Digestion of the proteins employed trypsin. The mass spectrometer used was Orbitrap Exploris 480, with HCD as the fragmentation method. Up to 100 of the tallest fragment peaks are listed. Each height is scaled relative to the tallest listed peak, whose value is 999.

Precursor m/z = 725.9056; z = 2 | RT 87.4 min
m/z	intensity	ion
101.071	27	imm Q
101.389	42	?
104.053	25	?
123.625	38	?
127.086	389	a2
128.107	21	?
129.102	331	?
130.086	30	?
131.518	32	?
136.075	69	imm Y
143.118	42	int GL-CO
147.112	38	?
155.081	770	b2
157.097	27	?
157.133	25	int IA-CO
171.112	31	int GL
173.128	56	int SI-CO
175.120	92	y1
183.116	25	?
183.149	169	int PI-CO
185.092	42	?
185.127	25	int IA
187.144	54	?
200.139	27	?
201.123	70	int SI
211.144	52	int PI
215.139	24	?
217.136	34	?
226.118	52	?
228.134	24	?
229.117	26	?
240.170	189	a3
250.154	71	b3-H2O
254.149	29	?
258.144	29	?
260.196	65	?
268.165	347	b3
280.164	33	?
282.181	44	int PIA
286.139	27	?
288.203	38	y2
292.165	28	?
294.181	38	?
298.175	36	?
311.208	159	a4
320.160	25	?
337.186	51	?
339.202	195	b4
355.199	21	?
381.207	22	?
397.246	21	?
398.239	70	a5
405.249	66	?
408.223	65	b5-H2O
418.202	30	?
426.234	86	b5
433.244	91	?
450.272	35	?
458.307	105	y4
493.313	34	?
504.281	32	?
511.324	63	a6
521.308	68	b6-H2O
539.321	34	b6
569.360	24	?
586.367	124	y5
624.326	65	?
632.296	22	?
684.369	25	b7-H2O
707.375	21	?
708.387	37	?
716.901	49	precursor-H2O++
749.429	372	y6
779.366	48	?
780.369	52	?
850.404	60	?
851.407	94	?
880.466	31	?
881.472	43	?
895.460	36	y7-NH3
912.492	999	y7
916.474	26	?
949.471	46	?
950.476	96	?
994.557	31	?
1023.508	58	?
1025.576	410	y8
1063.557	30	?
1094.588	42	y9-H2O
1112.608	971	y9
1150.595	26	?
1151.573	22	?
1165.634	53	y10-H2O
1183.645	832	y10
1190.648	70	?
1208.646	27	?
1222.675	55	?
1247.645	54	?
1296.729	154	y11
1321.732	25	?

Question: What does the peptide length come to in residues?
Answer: 13 residues.

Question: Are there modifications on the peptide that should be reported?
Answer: No, none.

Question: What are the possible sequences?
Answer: GPIASIYYQGLLR [near certain, 99%]
Probably co-isolated: TTPSIVAFVDGGER, 2+, precursor 724.87. Ions: 418.202 (y4), 632.296 (y6), 779.366 (y7), 850.404 (y8), 949.471 (y9)